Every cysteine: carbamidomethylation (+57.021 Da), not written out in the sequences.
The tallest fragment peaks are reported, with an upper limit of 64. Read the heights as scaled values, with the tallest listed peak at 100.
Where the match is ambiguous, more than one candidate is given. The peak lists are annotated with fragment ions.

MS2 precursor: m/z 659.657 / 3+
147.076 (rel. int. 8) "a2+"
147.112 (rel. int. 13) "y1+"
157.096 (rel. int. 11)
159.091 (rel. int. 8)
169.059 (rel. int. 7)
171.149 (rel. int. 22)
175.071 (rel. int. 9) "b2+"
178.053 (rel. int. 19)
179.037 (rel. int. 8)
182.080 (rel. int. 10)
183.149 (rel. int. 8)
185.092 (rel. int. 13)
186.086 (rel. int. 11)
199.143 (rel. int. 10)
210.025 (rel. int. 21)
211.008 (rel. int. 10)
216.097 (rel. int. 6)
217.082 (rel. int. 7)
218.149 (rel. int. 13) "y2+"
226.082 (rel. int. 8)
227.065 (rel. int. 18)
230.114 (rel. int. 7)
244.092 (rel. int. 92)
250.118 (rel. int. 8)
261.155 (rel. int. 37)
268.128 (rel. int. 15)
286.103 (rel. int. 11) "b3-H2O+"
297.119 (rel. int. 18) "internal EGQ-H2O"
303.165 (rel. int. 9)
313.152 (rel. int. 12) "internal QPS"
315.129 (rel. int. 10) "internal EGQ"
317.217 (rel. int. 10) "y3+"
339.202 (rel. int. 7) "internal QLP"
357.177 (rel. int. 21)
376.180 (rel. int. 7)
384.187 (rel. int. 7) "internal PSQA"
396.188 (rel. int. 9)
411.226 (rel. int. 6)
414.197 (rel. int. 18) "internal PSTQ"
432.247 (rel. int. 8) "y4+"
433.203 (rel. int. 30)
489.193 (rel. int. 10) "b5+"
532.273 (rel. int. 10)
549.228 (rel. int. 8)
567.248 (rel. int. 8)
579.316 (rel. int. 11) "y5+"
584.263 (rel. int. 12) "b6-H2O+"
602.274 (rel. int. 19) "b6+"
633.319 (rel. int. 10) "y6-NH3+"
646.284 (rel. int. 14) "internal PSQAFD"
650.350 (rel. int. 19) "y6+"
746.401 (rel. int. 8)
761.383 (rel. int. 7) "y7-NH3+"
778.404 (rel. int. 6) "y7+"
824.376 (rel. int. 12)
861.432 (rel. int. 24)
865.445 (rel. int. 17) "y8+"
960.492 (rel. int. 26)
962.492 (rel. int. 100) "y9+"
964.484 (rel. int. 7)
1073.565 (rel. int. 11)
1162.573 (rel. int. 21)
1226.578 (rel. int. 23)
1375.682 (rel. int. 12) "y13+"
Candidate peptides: {"SSEGQLPSTQPSQAFDVAK": "almost certain"}
Modified residues: none
Molecular formula: C84H133N23O32
Monoisotopic mass: 1975.9487 Da
Share of listed intensity explained: 39%

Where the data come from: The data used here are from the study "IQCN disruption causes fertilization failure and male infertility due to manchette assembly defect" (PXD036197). Source organism: Mus musculus. Experimental condition: strain: C57BL/6J; material: testis; time: 8 weeks of age; extract: calmodulin immunoprecipitation eluate. Digestion: trypsin. The instrument in this experiment was Q Exactive HF. Fragment m/z values are singly charged equivalents where a charge could be assigned, and as recorded otherwise.